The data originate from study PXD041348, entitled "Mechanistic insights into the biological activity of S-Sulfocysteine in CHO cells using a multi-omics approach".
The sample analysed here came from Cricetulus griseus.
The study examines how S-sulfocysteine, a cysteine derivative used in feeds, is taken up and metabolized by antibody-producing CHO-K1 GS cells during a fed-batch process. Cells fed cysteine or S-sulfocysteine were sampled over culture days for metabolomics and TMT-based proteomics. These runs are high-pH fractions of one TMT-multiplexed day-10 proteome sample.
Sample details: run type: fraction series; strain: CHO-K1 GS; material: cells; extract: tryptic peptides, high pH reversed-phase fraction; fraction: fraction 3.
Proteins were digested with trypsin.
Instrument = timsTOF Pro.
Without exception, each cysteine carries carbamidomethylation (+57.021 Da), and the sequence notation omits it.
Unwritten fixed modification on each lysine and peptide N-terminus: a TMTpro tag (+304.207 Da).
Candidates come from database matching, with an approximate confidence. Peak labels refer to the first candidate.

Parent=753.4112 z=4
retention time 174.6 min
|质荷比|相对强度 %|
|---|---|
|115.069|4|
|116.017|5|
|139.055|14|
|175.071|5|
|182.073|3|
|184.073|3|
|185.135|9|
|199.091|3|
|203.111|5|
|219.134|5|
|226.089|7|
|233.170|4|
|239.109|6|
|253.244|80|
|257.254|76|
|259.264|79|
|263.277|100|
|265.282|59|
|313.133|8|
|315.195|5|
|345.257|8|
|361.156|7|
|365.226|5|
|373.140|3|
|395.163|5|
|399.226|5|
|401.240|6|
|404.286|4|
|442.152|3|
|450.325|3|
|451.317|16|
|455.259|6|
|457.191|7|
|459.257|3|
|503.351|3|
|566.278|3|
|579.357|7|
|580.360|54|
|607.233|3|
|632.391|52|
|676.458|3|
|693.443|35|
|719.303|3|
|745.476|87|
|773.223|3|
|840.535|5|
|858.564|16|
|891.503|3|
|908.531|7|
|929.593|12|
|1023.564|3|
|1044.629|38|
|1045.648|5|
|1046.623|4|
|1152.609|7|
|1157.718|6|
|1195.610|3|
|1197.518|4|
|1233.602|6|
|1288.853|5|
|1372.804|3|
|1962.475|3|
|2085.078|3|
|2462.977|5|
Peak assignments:
mz,ion
361.156,CSL internal
399.226,ADIV internal
404.286,b1
451.317,y1
455.259,IVQN internal
503.351,b2
580.360,y2
632.391,b3
693.443,y3
745.476,b4
840.535,b5-18
858.564,b5
891.503,y5-17
908.531,y5
929.593,b6
1023.564,y6
1044.629,b7
1152.609,y7
1157.718,b8
2085.078,b16-18
Interpretation: VVELLADIVQNCSLEDSQIEK
Match probability: 99%
Elemental formula: C118[13C]14H222N28[15N]4O44S
Mass error: -1.1 ppm
Cleavages seen: 14 of 20
Observed mass: 3009.616 Da